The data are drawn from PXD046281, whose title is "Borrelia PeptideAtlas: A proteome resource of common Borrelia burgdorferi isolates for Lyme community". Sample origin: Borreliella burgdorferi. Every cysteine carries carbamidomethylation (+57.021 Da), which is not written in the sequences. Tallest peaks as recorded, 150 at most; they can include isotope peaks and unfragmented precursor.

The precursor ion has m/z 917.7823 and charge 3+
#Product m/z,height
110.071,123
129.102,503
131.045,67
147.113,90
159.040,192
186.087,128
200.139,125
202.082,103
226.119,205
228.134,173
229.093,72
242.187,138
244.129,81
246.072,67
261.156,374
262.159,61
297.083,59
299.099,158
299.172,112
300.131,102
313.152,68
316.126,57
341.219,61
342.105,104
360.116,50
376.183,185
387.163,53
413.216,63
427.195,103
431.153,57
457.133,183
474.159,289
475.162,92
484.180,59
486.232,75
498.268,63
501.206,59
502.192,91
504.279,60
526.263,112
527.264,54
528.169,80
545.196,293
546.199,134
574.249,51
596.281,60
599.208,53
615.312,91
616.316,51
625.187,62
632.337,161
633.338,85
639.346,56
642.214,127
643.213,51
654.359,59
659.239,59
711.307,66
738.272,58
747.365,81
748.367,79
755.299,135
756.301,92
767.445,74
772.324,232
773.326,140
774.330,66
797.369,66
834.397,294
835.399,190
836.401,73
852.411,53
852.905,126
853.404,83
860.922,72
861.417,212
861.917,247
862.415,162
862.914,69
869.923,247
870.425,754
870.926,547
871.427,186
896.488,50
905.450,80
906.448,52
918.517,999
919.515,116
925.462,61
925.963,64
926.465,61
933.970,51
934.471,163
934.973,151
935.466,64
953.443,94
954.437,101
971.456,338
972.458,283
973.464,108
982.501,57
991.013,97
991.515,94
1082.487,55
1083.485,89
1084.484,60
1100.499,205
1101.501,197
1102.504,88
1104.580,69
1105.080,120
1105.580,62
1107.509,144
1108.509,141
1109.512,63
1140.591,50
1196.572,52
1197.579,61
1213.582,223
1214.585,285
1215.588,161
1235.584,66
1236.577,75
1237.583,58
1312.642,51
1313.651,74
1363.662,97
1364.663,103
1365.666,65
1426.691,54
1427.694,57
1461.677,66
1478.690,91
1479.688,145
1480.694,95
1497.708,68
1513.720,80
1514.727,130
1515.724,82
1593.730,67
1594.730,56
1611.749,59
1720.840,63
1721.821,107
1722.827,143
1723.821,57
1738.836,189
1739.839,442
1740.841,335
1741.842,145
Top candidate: (ac)-DSN(deam)NANILKPQSNVLEHSDQKDNK
Chance of being right: 75%
Competing matches: (ac)-DSNN(deam)ANILKPQSNVLEHSDQKDNK (confidence 25%)
Too few site-determining ions to place the modification firmly.
Fragment annotation (best match): {"147.113": "y1+", "261.156": "y2+", "376.183": "y3+", "504.279": "y4+", "632.337": "y5+", "747.365": "y6+", "834.397": "y7+", "971.456": "y8+", "486.232": "y8++", "1100.499": "y9+", "1213.582": "y10+", "1312.642": "y11+", "1426.691": "y12+", "1513.720": "y13+", "1738.836": "y15+", "869.923": "y15++", "933.970": "y16++", "129.102": "y1-H2O+", "244.129": "y2-NH3+", "615.312": "y5-NH3+", "953.443": "y8-H2O+", "954.437": "y8-NH3+", "1082.487": "y9-H2O+", "1720.840": "y15-H2O+", "1721.821": "y15-NH3+", "860.922": "y15-H2O++", "861.417": "y15-NH3++", "925.462": "y16-NH3++", "186.087": "NA internal", "200.139": "NI-CO internal", "202.082": "SN internal", "226.119": "PQ internal", "228.134": "NI internal", "242.187": "LK internal", "299.172": "ANI internal", "300.131": "NAN internal", "313.152": "PQS internal", "341.219": "NIL internal", "413.216": "NANI internal", "427.195": "PQSN internal", "526.263": "PQSNV internal", "639.346": "PQSNVL internal", "110.071": "Imm-H", "262.159": "y2+ 13C", "527.264": "PQSNV internal 13C", "616.316": "y5-NH3+ 13C", "633.338": "y5+ 13C", "748.367": "y6+ 13C", "835.399": "y7+ 13C", "836.401": "y7+ 13C2", "861.917": "y15-NH3++ 13C", "862.415": "y15-NH3++ 13C2", "862.914": "y15-NH3++ 13C3", "925.963": "y16-NH3++ 13C", "926.465": "y16-NH3++ 13C2", "972.458": "y8+ 13C", "973.464": "y8+ 13C2", "1101.501": "y9+ 13C", "1102.504": "y9+ 13C2", "1214.585": "y10+ 13C", "1215.588": "y10+ 13C2", "1313.651": "y11+ 13C", "1427.694": "y12+ 13C", "1514.727": "y13+ 13C", "1515.724": "y13+ 13C2", "1722.827": "y15-NH3+ 13C", "1723.821": "y15-NH3+ 13C2"}